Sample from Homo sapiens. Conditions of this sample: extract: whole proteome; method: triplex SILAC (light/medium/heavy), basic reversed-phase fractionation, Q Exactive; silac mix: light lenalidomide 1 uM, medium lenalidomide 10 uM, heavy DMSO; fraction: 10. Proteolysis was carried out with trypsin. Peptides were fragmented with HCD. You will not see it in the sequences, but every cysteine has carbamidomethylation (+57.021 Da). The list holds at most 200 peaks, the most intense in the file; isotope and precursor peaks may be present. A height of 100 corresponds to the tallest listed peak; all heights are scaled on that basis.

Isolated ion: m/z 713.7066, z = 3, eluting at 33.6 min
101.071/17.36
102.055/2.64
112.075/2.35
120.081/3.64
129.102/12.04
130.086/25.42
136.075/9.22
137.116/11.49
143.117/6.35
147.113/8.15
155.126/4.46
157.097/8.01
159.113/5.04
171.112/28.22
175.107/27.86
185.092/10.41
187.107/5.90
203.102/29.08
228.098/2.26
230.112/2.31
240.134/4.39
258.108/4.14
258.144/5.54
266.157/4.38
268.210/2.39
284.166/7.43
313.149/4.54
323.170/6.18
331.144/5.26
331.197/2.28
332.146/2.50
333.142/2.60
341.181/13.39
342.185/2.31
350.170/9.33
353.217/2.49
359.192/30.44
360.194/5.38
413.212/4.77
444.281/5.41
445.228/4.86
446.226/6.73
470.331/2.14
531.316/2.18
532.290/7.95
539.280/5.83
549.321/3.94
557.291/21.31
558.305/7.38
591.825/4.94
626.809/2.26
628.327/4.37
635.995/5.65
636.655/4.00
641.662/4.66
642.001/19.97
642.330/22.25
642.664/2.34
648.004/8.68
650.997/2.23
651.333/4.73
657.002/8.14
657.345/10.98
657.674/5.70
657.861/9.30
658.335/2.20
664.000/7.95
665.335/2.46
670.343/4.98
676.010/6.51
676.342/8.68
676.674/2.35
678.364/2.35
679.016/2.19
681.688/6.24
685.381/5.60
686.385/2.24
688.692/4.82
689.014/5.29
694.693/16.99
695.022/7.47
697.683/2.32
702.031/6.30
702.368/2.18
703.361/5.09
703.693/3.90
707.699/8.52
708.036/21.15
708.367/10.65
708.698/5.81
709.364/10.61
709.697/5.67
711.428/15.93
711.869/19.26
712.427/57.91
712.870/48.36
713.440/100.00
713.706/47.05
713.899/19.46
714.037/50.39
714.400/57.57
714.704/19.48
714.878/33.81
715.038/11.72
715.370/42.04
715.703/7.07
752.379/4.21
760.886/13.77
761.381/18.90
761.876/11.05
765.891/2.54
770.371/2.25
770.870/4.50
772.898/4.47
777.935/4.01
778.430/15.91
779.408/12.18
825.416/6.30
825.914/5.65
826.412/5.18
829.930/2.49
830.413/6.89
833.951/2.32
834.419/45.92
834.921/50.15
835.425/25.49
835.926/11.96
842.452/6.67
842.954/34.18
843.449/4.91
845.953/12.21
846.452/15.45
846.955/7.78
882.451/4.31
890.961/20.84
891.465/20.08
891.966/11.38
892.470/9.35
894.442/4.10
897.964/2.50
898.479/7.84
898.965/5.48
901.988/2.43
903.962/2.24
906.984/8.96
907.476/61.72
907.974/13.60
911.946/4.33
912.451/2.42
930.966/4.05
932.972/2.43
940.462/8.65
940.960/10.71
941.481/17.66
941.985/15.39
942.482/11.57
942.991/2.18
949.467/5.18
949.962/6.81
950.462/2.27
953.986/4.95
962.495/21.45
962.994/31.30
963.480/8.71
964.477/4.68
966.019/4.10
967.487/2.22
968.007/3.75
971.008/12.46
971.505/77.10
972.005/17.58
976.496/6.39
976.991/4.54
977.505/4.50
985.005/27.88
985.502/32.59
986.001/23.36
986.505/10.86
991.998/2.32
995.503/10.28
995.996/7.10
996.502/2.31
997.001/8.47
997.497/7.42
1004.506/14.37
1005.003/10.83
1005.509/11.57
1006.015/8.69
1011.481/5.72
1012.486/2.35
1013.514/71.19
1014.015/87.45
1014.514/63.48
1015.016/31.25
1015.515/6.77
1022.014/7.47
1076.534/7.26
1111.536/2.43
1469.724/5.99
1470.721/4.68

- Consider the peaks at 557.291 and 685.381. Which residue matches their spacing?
  The gap amounts to 128.090; the matching residue is lysine (K) at residue mass 128.095.

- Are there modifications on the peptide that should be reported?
  No, nothing to report.

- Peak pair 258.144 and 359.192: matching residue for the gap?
  The peaks are 101.048 apart, matching threonine (T) with residue mass 101.048.

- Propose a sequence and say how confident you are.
  IGSTIFGERDYSKKPTPDK
Match probability: 0.99

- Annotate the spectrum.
  Imm-E 102.06
Imm-F 120.08
y(1)-H2O 129.10
y(1)-NH3 130.09
Imm-Y 136.08
a(2) 143.12
y(1) 147.11
b(2) 171.11
b(3)-H2O 240.13
b(3) 258.14
a(4) 331.20
b(4)-H2O 341.18
b(4)-H2O M+1 342.19
b(4) 359.19
b(4) M+1 360.19
y(9)^2 532.29
y(5)-H2O 539.28
y(5) 557.29
y(17)^3 657.00
y(18)^3 676.01
y(18)^3 M+1 676.34
y(18)^3 M+2 676.67
y(6) 685.38
y(6) M+1 686.39
precursor-H2O^3 707.70
precursor-NH3^3 708.04
precursor-NH3^3 M+1 708.37
precursor-NH3^3 M+2 708.70
precursor^3 713.71
precursor^3 M+1 714.04
y(13)-NH3^2 752.38
y(13)^2 760.89
y(14)-H2O^2 825.42
y(14)-H2O^2 M+1 825.91
y(14)-H2O^2 M+2 826.41
y(14)^2 834.42
y(14)^2 M+1 834.92
y(14)^2 M+2 835.43
y(14)^2 M+3 835.93
b(16)-NH3^2 882.45
b(16)^2 890.96
b(16)^2 M+1 891.47
b(16)^2 M+2 891.97
b(16)^2 M+3 892.47
b(17)-NH3^2 930.97
y(16)-NH3^2 932.97
y(16)^2 941.48
y(16)^2 M+1 941.99
y(16)^2 M+2 942.48
y(16)^2 M+3 942.99
y(17)-NH3^2 976.50
y(17)-NH3^2 M+1 976.99
y(17)^2 985.01
y(17)^2 M+1 985.50
y(17)^2 M+2 986.00
y(17)^2 M+3 986.51
b(18)^2 997.00
b(18)^2 M+1 997.50
y(18)-H2O^2 1004.51
y(18)-H2O^2 M+1 1005.00
y(18)-H2O^2 M+2 1005.51
y(18)-H2O^2 M+3 1006.02
y(18)^2 1013.51
y(18)^2 M+1 1014.02
y(18)^2 M+2 1014.51
y(18)^2 M+3 1015.02
b(10) 1076.53